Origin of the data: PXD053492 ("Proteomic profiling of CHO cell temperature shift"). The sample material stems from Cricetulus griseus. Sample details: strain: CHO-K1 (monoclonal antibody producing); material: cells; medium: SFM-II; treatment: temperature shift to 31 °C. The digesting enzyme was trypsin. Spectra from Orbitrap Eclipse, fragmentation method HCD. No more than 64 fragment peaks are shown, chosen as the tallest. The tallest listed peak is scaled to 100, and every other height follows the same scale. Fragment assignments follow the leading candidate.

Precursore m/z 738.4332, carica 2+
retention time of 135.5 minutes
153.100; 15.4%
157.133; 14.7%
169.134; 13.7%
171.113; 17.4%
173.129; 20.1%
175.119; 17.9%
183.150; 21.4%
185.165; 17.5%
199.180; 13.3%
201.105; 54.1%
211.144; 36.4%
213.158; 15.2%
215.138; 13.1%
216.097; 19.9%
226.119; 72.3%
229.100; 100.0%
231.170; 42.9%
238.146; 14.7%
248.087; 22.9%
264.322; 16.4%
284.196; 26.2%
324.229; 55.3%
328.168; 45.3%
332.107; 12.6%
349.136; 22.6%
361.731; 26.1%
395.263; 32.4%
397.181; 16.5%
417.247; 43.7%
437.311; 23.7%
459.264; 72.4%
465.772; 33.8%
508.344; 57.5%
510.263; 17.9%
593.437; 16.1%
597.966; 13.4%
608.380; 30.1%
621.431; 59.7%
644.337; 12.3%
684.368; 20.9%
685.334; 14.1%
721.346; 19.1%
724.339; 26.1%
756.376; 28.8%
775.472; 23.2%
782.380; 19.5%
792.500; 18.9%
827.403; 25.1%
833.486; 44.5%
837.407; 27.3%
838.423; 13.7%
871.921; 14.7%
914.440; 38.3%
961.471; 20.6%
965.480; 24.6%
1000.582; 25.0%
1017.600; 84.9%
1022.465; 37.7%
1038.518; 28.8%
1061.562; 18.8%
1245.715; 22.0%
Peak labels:
157.133 a2
213.158 y2-H2O
231.170 y2
284.196 int. LLG
324.229 int. PLL
328.168 int. PMV
395.263 b4
397.181 int. GNPQ
437.311 int. PLLL
459.264 y4
508.344 b5
593.437 a6
621.431 b6
684.368 y6
775.472 b8-NH3
792.500 b8
838.423 y8-NH3
1000.582 b10-NH3
1017.600 b10
1245.715 b12
Call: LAPLLLGNPQPMVL - probable
Molecular formula: C69H118N16O17S
Calculated mass: 1474.8582 Da
Matched intensity: 39%
Bonds covered: 6 of 13
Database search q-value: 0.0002
Neutral mass: 1474.852 Da